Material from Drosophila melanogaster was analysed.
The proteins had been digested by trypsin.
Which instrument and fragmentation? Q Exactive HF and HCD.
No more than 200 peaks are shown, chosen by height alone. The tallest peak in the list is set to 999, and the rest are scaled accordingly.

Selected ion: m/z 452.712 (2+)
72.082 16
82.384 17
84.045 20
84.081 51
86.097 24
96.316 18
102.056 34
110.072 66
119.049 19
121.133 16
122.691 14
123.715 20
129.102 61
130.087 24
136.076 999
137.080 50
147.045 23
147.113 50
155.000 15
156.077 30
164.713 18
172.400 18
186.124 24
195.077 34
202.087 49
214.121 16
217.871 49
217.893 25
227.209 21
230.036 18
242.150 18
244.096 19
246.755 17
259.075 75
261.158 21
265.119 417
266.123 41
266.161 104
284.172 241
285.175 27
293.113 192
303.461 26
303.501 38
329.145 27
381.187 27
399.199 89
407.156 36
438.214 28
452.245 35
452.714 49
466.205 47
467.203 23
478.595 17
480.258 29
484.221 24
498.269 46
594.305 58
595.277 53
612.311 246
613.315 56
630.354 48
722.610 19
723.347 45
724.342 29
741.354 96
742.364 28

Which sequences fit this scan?
YENVDHK
Probability: 99%

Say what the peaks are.
Y immonium = 136.076 | a(2)+ = 265.119 | y(5)+ = 612.311 | y(2)+ = 284.172 | b(2)+ = 293.113 | y(2)-H2O+ = 266.161 | y(6)+ = 741.354 | y(3)+ = 399.199 | H immonium = 110.072 | y(1)-H2O+ = 129.102 | y(5)-H2O+ = 594.305 | y(5)+ iso1 = 613.315 | K-NH3 immonium = 84.081 | y(1)+ = 147.113 | Y immonium iso1 = 137.080 | precursor++ = 452.714 | int. NVDH = 466.205 | y(4)+ = 498.269 | y(6)-H2O+ = 723.347 | a(2)+ iso1 = 266.123 | b(3)+ = 407.156 | E immonium = 102.056 | y(4)-H2O+ = 480.258 | y(6)+ iso1 = 742.364 | y(2)+ iso1 = 285.175 | int. NVD = 329.145 | y(3)-H2O+ = 381.187 | int. NV-CO = 186.124 | y(1)-NH3+ = 130.087 | E-H2O immonium = 84.045 | V immonium = 72.082 | int. NV = 214.121

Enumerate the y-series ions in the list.
y1, y2, y3, y4, y5 and y6.

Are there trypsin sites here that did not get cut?
No missed sites.